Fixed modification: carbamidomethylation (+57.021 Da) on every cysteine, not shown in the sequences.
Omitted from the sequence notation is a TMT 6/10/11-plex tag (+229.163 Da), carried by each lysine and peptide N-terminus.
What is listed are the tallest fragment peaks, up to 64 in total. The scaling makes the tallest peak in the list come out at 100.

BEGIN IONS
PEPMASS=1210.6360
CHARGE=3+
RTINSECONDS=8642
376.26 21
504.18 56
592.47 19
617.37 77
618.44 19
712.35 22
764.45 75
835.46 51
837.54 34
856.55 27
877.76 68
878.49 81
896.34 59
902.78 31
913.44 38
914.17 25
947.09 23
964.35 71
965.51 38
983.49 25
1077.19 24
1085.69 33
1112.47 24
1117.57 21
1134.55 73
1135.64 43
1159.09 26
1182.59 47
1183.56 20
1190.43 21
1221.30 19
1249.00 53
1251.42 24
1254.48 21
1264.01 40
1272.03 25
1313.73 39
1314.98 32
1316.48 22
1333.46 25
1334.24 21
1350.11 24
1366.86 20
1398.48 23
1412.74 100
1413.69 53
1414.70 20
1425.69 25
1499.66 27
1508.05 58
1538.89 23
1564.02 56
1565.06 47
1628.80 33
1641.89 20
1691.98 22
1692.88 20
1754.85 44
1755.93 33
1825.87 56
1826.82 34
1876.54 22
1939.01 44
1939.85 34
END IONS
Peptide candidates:
* TAYFLASQAMVDNLALQDGQEGIEAFIQK | 99%
Mods: only the fixed ones
Theoretical neutral mass: 3628.8853 Da
Error: +0.2 ppm
Cleavages seen: 16 of 28
From protein: Enoyl-CoA hydratase domain-containing protein 3, mitochondrial (Echdc3, Q9D7J9)
Location: 265-293
Neutral mass: 3628.886 Da
Order not shown by the fragments: T1-F4, L5-A6, Q8-A9, D12-L14, Q17-E21, G22-I23
Peaks accounted for:
376.26: y1
504.18: y2
617.37: y3
764.45: y4
835.46: y5
964.35: y6
1134.55: y8
1691.98: y13
902.78: y14^2+
1159.09: y19^2+
712.35: b4
896.34: b6
983.49: b7
1182.59: b9
1313.73: b10
1412.74: b11
1754.85: b14
877.76: b14^2+
1825.87: b15
913.44: b15^2+
1939.01: b16
1249.00: b21^2+
1333.46: b23^2+
1398.48: b24^2+
1564.02: b27^2+
1117.57: y8-NH3
1499.66: a12
618.44: y3 M+1
965.51: y6 M+1
1135.64: y8 M+1
1183.56: b9 M+1
1413.69: b11 M+1
1692.88: y13 M+1
1755.93: b14 M+1
1826.82: b15 M+1
1939.85: b16 M+1

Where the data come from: Sample organism: Mus musculus. Recorded for this sample: material: liver; strain: Collaborative Cross inbred strains (mixed); mixed: 10 Collaborative Cross mice of both sexes plus pooled reference channel. The protease here was trypsin. The instrument in this experiment was Orbitrap Fusion Lumos; ions were fragmented by CID. Low-resolution MS/MS; allow 0.5 m/z on fragment masses.